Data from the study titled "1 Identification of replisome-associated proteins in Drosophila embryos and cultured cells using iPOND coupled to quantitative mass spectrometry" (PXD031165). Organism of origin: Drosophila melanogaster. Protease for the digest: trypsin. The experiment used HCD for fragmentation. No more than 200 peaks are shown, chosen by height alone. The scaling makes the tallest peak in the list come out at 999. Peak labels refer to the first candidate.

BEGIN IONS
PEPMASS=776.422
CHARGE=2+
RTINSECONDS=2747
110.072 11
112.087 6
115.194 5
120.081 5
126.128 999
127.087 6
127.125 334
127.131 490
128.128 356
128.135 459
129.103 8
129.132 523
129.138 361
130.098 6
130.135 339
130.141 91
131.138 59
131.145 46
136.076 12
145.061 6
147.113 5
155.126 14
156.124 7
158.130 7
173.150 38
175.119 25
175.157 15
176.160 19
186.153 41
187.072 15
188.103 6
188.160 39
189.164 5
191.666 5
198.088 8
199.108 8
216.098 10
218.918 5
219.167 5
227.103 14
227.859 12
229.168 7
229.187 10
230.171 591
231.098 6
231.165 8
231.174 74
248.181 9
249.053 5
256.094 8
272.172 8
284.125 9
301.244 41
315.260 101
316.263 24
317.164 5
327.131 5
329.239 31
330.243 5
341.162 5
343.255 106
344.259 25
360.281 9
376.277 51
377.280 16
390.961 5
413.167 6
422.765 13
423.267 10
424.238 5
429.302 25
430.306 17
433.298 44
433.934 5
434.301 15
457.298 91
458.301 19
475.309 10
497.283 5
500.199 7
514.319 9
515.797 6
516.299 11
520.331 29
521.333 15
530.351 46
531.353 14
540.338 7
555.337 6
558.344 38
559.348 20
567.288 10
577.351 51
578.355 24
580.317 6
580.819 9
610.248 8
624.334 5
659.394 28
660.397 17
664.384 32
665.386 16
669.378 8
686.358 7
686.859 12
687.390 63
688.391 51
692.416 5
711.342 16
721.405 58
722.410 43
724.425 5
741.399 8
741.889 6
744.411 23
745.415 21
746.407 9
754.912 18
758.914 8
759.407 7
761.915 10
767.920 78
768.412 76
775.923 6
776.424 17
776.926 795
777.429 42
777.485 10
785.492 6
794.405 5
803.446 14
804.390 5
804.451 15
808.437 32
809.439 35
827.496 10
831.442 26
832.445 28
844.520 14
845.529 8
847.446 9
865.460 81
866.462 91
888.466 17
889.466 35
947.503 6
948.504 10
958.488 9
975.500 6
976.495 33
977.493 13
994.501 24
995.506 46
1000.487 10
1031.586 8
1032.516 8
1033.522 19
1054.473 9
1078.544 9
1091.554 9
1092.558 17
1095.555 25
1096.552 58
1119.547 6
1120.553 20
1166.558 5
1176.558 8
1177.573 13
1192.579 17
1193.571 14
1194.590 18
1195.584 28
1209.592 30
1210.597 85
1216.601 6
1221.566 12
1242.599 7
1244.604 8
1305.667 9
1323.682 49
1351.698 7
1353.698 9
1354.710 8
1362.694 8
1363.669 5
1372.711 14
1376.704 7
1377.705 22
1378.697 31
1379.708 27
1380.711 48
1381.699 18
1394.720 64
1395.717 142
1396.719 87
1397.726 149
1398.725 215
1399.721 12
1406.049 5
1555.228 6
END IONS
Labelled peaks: y1 = 376.277 | y2 = 433.298 | y3 = 520.331 | y4 = 577.351 | y5 = 664.384 | y6 = 721.405 | y7 = 808.437 | y8 = 865.460 | y9 = 994.501 | y10 = 1095.555 | y11 = 1209.592 | b1 = 343.255 | b2 = 457.298 | b3 = 558.344 | b4 = 687.390 | b5 = 744.411 | b6 = 831.442 | b7 = 888.466 | b8 = 975.500 | b9 = 1032.516 | b10 = 1119.547 | y8-H2O = 847.446 | y9-H2O = 976.495 | b3-H2O = 540.338 | b4-H2O = 669.378 | a1 = 315.260 | a2 = 429.302 | a3 = 530.351 | a4 = 659.394 | a6 = 803.446 | a8 = 947.503 | a10 = 1091.554 | precursor++ = 776.424 | tag ion = 230.171 | reporter = 126.128 | reporter = 127.125 | reporter = 127.131 | reporter = 128.128 | reporter = 128.135 | reporter = 129.132 | reporter = 129.138 | reporter = 130.135 | reporter = 130.141 | reporter = 131.138 | reporter = 131.145 | tag ion iso1 = 231.174 | a1 iso1 = 316.263 | b1 iso1 = 344.259 | y1 iso1 = 377.280 | y2 iso1 = 434.301 | b2 iso1 = 458.301 | y3 iso1 = 521.333 | a3 iso1 = 531.353 | b3 iso1 = 559.348 | y4 iso1 = 578.355 | a4 iso1 = 660.397 | y5 iso1 = 665.386 | b4 iso1 = 688.391 | y6 iso1 = 722.410 | b5 iso1 = 745.415 | a6 iso1 = 804.451 | y9-H2O iso1 = 977.493
Proposed peptide: [TMT6plex]-LNTEGSGSGSGK[TMT6plex], near certain, 99%
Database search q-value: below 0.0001 | Precursor neutral mass: 1550.829 Da | Order taken from the database: none